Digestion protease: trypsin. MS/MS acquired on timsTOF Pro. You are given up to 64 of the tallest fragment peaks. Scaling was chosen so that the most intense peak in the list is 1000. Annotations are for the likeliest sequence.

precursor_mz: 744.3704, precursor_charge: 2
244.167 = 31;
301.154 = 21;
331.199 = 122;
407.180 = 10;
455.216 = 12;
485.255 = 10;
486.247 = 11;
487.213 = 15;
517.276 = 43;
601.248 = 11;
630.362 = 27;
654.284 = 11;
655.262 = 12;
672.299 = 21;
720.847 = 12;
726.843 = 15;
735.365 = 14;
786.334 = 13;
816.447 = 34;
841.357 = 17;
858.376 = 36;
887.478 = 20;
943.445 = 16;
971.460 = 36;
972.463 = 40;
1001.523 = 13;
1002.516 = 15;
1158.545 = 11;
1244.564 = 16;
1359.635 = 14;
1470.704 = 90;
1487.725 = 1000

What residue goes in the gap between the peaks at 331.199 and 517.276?
The gap comes to 186.077. The residue that fits is tryptophan (W), residue mass 186.079.

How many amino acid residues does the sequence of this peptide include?
Residues: 13.

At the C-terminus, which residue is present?
K, lysine.

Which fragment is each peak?
mz,ion
244.167,y2 +PK
331.199,y3 +S
517.276,y4 +W
630.362,y5 +L
816.447,y6 +W
887.478,y7 +A
1001.523,y8 +N
1359.635,y12
301.154,b3 +KGD
487.213,b5 +GE
601.248,b6 +N
672.299,b7 +A
858.376,b8 +W
971.460,b9 +L
1244.564,b11 +WS
654.284,b7-H2O
655.262,b7-NH3
841.357,b8-NH3
735.365,precursor-H2O^2
1487.725,precursor
485.255,int. NAWL
972.463,b9 M+1

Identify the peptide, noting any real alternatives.
KGDGENAWLWSPK, probability 99%